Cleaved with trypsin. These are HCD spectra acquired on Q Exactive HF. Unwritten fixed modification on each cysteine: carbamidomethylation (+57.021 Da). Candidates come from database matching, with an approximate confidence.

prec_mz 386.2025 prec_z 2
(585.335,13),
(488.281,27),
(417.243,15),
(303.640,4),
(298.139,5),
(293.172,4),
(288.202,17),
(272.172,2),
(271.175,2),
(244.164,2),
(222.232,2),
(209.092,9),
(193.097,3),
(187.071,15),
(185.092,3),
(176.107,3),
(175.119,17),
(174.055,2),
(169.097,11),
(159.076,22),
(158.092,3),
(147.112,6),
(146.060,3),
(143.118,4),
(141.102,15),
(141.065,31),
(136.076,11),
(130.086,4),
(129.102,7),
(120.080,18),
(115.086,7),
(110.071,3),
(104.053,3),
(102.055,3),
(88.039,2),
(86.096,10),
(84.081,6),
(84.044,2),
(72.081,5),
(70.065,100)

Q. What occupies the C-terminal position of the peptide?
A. Arginine, i.e. R.

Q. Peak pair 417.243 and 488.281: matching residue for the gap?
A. The separation is 71.038, consistent with alanine (A) at residue mass 71.037.

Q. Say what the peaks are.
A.
y1 +R	175.119
y2 +L	288.202
y3 +E	417.243
y4 +A	488.281
y5 +P	585.335
y5^2	293.172
b2 +AD	187.071
y1-NH3	158.092
y2-NH3	271.175
a2	159.076
internal PA-CO	141.102
internal PA	169.097
internal PAE	298.139
imm(P)	70.065
imm(E-H2O)	84.044
imm(L/I)	86.096
imm(D)	88.039
imm(E)	102.055

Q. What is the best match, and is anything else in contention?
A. ADPAELR [0.95]

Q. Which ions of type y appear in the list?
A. y1, y2, y3, y4 and y5.

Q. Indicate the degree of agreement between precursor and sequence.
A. The error is -2.4 ppm, given a calculated m/z of 386.2034.

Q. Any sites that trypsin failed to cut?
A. Zero.